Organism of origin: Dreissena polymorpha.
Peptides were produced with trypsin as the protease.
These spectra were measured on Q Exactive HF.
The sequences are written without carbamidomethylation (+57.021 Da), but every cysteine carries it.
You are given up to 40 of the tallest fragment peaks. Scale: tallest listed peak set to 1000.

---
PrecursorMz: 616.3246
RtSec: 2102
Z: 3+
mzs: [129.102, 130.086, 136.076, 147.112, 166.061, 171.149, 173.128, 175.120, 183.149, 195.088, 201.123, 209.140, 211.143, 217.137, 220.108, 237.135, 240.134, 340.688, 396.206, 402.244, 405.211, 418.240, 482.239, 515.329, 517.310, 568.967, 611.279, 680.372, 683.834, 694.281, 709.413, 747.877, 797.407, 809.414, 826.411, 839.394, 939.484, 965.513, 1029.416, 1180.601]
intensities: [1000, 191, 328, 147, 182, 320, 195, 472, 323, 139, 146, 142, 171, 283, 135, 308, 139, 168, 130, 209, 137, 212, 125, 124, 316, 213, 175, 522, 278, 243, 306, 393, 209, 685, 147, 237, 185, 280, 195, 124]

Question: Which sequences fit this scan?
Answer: AAPLKAN[Deamidated]GSAGVEYVKDR
Match confidence: 95%

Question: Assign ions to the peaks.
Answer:
136.076	Y immonium
175.120	y1
183.149	internal PL-28
211.143	internal PL
240.134	b3
340.688	y5^2
396.206	y6-18^2
405.211	y6^2
418.240	y3
517.310	y4
568.967	y16^3
680.372	y5
683.834	y13^2
747.877	y14^2
809.414	y6
939.484	b11
965.513	y8
1180.601	y11